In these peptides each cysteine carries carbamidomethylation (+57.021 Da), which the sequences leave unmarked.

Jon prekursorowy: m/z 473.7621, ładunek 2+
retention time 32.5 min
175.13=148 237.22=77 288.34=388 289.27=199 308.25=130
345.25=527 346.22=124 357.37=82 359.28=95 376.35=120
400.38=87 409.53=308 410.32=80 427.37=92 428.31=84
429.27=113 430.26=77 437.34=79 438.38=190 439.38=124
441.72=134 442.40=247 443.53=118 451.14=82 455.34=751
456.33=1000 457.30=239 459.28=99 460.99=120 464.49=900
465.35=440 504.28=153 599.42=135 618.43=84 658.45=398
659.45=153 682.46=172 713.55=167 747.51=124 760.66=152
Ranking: {"VGMSVNALR": "80%"}
Measured neutral mass: 945.510 Da
Peak labels: y1 = 175.13, y4++ = 237.22, y2 = 288.34, y3 = 359.28, b5-H2O or y4-NH3 = 456.33, precursor-H2O++ = 464.49, y6 or b7 = 659.45

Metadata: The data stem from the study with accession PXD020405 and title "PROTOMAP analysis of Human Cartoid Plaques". Taxon: Homo sapiens. Sample conditions: material: carotid atherosclerotic plaque tissue; clinical group: carotid atherosclerosis; method: SDS-PAGE in-gel tryptic digest, label-free LC-MS/MS; fraction: gel band 12. Peptides were generated by digestion with trypsin. Peptides were fragmented with CID. Fragment masses are of low resolution, good to about 0.5 m/z.